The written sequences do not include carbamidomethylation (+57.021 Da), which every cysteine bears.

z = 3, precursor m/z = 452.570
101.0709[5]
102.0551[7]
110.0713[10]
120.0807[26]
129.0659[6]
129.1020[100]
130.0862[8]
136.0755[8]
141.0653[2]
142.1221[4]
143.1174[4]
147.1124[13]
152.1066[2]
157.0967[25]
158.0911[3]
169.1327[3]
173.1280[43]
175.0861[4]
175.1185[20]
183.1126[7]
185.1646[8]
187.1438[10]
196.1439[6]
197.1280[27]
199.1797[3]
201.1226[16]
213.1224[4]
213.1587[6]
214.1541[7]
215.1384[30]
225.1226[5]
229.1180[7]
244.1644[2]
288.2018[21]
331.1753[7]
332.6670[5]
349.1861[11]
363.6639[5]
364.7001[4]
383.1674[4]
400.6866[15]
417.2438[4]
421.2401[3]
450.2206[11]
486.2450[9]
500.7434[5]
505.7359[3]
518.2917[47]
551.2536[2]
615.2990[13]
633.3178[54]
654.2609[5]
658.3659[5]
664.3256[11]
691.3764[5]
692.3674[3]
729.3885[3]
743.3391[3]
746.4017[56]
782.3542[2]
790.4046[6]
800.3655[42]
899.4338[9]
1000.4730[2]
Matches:
#1 ELLTVGQEHW[+15.9949]K - strong
Monoisotopic mass: 1354.6881 Da; Intensity explained: 37%; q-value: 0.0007; Organism: Mus musculus; Neutral mass: 1354.688 Da
Peak labels:
147.1124 y1
349.1861 y2
486.2450 y3
743.3391 y5
800.3655 y6
400.6866 y6++
899.4338 y7
450.2206 y7++
1000.4730 y8
500.7434 y8++
129.1020 y1-H2O
130.0862 y1-NH3
331.1753 y2-H2O
363.6639 y5-NH3++
782.3542 y6-H2O
225.1226 b2-H2O
102.0551 a1
215.1384 a2
101.0709 Imm-Q
110.0713 Imm-H

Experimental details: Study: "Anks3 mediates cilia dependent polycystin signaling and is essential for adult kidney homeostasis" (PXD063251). Species: Mus musculus. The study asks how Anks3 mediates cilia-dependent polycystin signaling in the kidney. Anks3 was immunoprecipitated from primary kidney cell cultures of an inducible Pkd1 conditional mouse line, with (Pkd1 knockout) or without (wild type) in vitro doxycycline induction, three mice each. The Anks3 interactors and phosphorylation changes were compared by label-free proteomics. Conditions of this sample: strain: Pkd1 flox/flox; Pax8rtTA; TetOCre; material: primary kidney cell culture; extract: anti-Anks3 immunoprecipitate, 75 kDa gel band. Digestion protease: trypsin. Measurements were performed with Q Exactive Plus as the instrument.